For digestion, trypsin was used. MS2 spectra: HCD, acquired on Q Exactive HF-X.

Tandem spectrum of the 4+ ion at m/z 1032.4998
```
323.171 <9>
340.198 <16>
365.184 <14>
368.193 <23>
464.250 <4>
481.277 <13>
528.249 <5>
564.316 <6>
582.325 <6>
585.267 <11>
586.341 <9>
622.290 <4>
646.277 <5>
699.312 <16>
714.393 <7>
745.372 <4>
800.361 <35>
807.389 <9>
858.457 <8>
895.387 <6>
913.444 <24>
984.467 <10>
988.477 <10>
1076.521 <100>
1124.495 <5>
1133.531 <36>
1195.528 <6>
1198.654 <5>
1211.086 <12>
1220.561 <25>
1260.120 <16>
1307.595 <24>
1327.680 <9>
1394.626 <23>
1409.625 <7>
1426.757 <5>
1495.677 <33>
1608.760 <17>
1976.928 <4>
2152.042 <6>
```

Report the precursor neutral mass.
4125.970 Da; that is (m/z − 1.00728) times 4.

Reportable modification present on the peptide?
No, none.

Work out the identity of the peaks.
{"365.184": "y3 +MSK", "528.249": "y4 +Y", "585.267": "y5 +G", "699.312": "y6 +N", "800.361": "y7 +T", "913.444": "y8 +I", "1076.521": "y9 +Y", "1133.531": "y10 +G", "1220.561": "y11 +S", "1307.595": "y12 +S", "1394.626": "y13 +S", "1495.677": "y14 +T", "1608.760": "y15 +I", "988.477": "y19^2+", "622.290": "b5", "895.387": "b8 +SGE", "1124.495": "b10 +TQ", "1195.528": "b11 +A", "1409.625": "b13 +VD", "984.467": "b18^2+", "2152.042": "b20 +AI", "807.389": "b23^3+ +PNG", "1260.120": "b24^2+ +V", "368.193": "int. PNGV", "481.277": "int. PNGVI", "582.325": "int. PNGVIT"}

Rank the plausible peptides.
  SYENKSGETQAVDKTDTIAIPNGVITSSSGYITNGYMSK [99%]

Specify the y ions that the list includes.
y3, y4, y5, y6, y7, y8, y9, y10, y11, y12, y13, y14, y15 and y19.

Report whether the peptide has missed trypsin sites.
2 left uncut: after K5 and K14.